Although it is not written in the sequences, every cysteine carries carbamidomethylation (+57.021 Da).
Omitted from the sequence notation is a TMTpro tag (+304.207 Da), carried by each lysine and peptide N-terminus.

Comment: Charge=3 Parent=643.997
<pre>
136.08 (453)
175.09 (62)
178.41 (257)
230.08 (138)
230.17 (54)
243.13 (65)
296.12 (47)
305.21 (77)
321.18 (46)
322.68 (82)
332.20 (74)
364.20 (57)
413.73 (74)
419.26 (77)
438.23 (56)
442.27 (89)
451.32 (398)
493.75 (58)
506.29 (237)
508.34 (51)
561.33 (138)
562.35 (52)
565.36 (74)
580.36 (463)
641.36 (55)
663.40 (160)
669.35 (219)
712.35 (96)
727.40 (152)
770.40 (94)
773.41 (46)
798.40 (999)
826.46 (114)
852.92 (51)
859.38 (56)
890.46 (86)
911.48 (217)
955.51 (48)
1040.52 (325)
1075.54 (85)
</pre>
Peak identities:
  451.32 y_1
  580.36 y_2
  727.40 y_3
  364.20 y_3^2
  890.46 y_4
  419.26 b_1
  506.29 b_2
  669.35 b_3
  798.40 b_4
  911.48 b_5
  1040.52 b_6
  562.35 y_2-H2O
  663.40 y_3-CH4SO
  332.20 y_3-CH4SO^2
  826.46 y_4-CH4SO
  955.51 y_5-CH4SO
  641.36 a_3
  770.40 a_4
  243.13 int EI
  136.08 immonium Y
  305.21 intact tag
Candidate peptides:
* NSYEIEYM(ox)EK: 99%
Modifications: oxidation on M8; Cleavages seen: 9 of 9; Protein: Transforming acidic coiled-coil-containing protein 2 (TACC2, O95359); Position in protein: 2521-2530; Species: Homo sapiens

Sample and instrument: The specimen is from Homo sapiens. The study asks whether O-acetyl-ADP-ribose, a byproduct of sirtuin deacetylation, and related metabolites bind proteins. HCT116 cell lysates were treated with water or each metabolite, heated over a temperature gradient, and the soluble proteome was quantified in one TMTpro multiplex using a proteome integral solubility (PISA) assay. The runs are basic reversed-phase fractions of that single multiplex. The proteins underwent trypsin digestion. MS2 spectra: HCD, acquired on Orbitrap Fusion Lumos.